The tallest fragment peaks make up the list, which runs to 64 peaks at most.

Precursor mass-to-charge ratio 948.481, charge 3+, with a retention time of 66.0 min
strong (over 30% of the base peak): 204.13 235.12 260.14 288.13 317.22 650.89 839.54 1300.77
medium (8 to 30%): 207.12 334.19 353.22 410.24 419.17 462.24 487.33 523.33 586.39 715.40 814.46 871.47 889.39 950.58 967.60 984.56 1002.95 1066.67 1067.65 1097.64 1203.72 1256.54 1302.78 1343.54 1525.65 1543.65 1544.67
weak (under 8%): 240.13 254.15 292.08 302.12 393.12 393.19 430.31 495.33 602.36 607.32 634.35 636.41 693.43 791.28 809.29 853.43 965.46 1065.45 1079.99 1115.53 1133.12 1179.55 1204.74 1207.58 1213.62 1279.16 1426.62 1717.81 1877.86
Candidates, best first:
#1 TWMC[Carbamidomethyl]TEQKYDTVPHVQPGVVGILGK (0.99)
Modified residues: carbamidomethylation on C4; Formula: C127H199N33O37S2; Monoisotopic mass: 2842.4146 Da; Matched intensity: 82%; Backbone bonds with an ion: 17 of 24; From protein: phosphoenolpyruvate carboxykinase (GTP) (DPMN_174514, A0A9D4E6I1); Protein positions: 110-134; Taxon: Dreissena polymorpha; Order not fixed by the main ion series: T1-W2, T5-E6, Q7-K8, Y9-D10, T11-V12, P17-G18, G24-K25
Ions assigned:
- 288.13: b2
- 839.54: y9
- 204.13: y2
- 235.12: int PH
- 260.14: a2
- 1300.77: y13
- 317.22: y3
- 650.89: y13^2
- 950.58: y10-17
- 487.33: y5
- 462.24: int PHVQ
- 967.60: y10
- 1543.65: b12
- 1066.67: y11
- 586.39: y6
- 207.12: int PH-28
- 334.19: int VPH
- 523.33: int PGVVGI
- 410.24: int PGVVG
- 1343.54: b10
- 1002.95: b16^2
- 419.17: b3
- 353.22: int PGVV
- 1203.72: y12
- 889.39: b14^2
- 1525.65: b12-18
- 254.15: int PGV
- 1207.58: b21^2
- 292.08: int MC[Carbamidomethyl]
- 393.12: int MC[Carbamidomethyl]T
- 430.31: y4
- 1133.12: y21^2
- 1079.99: b18^2
- 1065.45: b8
- 791.28: b6-18
- 809.29: b6
- 602.36: y12^2

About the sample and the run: Sample from Dreissena polymorpha. The protease used was trypsin. The instrument was Q Exactive HF.